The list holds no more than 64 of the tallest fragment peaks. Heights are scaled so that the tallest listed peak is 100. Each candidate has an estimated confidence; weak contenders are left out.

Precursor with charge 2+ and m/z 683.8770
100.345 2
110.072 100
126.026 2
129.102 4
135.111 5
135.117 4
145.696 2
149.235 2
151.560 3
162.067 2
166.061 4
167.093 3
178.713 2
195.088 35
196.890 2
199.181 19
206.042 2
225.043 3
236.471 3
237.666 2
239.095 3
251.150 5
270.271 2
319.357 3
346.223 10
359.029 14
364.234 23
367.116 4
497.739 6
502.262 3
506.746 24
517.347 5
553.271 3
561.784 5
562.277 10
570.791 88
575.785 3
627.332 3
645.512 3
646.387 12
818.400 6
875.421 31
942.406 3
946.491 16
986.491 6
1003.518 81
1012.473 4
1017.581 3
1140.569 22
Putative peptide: LIHGGNEETLRK
Chance of being right: 99%
Modifications: none | Calculated mass: 1365.7365 Da | Precursor error: +2.2 ppm | Intensity explained: 74% | Backbone bonds with an ion: 6 of 11 | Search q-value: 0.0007 | Neutral mass: 1365.739 Da | Order not shown by the fragments: G5-E7, T9-K12
Peak assignments: 517.347 -> y4; 646.387 -> y5; 946.491 -> y8; 1003.518 -> y9; 502.262 -> y9++; 1140.569 -> y10; 570.791 -> y10++; 627.332 -> y11++; 364.234 -> b3; 129.102 -> y1-H2O; 986.491 -> y9-NH3; 561.784 -> y10-H2O++; 562.277 -> y10-NH3++; 346.223 -> b3-H2O; 199.181 -> a2; 167.093 -> internal-HG-CO; 195.088 -> internal-HG; 251.150 -> internal-IH; 110.072 -> immonium H

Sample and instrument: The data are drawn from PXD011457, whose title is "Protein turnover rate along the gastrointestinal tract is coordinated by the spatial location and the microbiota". Origin (species): Mus musculus. Sample details: fraction: SAX fraction pH 11. Proteolytic enzyme: trypsin. For these spectra the fragmentation method was HCD.